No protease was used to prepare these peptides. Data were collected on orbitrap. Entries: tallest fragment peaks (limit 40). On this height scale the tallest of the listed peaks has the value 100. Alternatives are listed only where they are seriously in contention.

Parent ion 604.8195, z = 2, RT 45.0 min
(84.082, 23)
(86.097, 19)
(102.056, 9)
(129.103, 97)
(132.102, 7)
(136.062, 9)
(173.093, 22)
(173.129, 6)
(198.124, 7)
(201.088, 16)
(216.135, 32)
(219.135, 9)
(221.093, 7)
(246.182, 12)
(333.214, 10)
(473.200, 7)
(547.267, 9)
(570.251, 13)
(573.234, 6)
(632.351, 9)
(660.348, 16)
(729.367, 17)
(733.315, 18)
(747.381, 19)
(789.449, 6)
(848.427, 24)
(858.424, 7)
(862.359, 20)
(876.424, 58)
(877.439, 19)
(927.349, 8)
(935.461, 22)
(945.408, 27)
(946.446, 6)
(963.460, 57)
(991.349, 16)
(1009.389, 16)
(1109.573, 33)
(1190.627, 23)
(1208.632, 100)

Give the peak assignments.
{"246.18": "y2+", "333.21": "y3+", "547.27": "b4+", "660.35": "b5+", "747.38": "b6+", "876.42": "b7+", "963.46": "b8+", "729.37": "b6-H2O+", "632.35": "a5+", "848.43": "a7+", "935.46": "a8+", "1208.63": "p+", "84.08": "immonium K-NH3", "86.10": "immonium L/I", "102.06": "immonium E"}

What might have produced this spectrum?
REFNLSESKV
How sure: secure
Also possible: -

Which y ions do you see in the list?
y2 and y3.